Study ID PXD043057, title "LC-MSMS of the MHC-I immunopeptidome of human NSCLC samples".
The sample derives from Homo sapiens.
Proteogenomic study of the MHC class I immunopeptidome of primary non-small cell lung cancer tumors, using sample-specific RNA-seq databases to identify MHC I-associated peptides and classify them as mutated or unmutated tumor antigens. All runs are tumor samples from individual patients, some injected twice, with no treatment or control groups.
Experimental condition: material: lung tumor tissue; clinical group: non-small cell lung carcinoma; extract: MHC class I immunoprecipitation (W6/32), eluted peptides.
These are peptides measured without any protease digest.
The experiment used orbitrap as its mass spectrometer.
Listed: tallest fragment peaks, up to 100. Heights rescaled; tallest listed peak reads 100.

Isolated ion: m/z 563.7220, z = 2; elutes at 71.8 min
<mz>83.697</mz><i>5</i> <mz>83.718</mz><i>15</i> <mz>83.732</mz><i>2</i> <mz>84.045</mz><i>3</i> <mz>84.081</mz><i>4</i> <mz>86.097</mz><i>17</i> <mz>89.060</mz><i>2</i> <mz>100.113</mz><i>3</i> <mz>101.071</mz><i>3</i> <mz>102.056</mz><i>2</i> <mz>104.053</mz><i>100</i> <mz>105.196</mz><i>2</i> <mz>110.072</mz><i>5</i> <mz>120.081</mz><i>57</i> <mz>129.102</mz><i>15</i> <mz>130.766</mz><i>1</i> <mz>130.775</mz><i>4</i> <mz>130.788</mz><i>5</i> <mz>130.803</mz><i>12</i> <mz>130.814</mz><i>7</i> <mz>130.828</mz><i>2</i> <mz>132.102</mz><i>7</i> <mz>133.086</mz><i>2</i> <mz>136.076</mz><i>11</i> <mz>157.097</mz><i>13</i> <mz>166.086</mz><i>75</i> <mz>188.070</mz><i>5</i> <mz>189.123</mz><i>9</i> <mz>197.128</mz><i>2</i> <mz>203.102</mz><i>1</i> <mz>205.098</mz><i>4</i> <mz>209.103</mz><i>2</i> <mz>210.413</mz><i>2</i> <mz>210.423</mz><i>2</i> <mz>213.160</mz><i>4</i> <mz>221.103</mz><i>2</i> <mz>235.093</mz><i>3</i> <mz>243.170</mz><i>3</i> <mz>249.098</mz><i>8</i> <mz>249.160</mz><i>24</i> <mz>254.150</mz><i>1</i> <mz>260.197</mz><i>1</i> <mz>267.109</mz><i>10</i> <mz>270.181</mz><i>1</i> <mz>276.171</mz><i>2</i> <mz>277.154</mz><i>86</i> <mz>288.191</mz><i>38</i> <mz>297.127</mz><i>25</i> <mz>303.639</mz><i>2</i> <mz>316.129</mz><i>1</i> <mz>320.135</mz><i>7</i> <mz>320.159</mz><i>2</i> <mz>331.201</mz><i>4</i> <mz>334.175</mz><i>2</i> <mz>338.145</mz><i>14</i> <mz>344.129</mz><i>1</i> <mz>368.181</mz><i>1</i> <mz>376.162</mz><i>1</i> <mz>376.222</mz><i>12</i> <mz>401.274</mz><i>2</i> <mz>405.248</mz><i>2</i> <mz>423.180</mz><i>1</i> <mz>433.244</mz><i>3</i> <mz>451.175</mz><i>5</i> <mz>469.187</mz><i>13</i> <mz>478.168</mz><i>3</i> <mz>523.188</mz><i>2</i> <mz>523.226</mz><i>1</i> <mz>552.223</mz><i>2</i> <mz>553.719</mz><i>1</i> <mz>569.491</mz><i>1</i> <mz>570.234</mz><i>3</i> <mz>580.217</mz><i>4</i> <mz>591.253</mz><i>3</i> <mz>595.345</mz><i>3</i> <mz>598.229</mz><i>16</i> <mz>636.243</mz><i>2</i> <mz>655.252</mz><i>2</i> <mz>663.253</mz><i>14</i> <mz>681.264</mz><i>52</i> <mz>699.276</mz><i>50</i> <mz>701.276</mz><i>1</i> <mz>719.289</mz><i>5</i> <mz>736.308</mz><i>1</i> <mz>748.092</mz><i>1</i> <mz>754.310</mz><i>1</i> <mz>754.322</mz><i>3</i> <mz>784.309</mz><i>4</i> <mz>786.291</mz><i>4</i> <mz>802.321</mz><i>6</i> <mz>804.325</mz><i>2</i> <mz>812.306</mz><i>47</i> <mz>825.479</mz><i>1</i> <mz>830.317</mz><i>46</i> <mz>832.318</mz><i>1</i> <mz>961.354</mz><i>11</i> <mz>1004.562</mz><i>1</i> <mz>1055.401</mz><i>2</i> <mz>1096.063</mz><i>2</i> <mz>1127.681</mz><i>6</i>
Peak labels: y1 (166.09), y2 (297.13), b2 (267.11), b3 (338.15), b4 (469.19), b5 (598.23), b6 (699.28), b7 (830.32), b8 (961.35), b2-H2O (249.10), b3-H2O (320.14), b4-H2O (451.18), b5-H2O (580.22), b6-H2O (681.26), b7-H2O (812.31), a1 (102.06), a5 (570.23), a7 (802.32), internal-HA (209.10), imm. E-H2O (84.05), imm. M (104.05), imm. H (110.07), imm. F (120.08)
Best candidate: EHAMETMMF (very strong)
Mods: none
Chemical formula: C47H71N11O15S3
Source protein: Protein S100-A10 (S100A10, P60903)
Protein's organism: Homo sapiens
Neutral mass: 1125.429 Da
Order not shown by the fragments: E1-H2